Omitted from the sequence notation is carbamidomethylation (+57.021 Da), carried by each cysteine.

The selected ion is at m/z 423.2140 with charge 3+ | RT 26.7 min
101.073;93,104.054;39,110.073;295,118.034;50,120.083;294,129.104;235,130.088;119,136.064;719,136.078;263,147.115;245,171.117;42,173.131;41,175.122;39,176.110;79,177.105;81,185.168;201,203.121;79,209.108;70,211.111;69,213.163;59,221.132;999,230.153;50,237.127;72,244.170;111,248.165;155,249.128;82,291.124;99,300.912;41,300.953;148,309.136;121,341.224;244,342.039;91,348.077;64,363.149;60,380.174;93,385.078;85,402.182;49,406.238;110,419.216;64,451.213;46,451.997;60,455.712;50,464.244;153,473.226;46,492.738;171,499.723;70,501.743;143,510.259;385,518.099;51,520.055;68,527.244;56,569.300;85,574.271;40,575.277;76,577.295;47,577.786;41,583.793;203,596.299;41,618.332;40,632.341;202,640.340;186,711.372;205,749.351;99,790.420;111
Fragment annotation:
- 110.073: immonium H
- 120.083: immonium F
- 129.104: y1-H2O
- 130.088: y1-NH3
- 136.078: immonium Y
- 147.115: y1
- 209.108: internal-HA
- 221.132: a2
- 230.153: y2-H2O
- 248.165: y2
- 249.128: b2
- 309.136: internal-GNH
- 380.174: internal-GNHA
- 402.182: b4-H2O
- 406.238: y4
- 501.743: y10-NH3^2
- 510.259: y10^2
- 569.300: y5
- 575.277: y11-NH3^2
- 583.793: y11^2
- 640.340: y6
- 711.372: y7
Proposed peptide: TFGNHAAYSATK
ID confidence: very strong, 99%
Alternatives: n/a
PTMs: none; Precursor mass error: +16.4 ppm; Intensity explained: 52%; Bonds covered: 8 of 11; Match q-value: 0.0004; Stretches of unproven order: G3-H5, S9-A10

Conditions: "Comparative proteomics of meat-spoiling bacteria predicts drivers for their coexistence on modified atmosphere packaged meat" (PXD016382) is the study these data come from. Proteins were cut into peptides with trypsin. The instrument in this experiment was Q Exactive HF-X; ions were fragmented by HCD.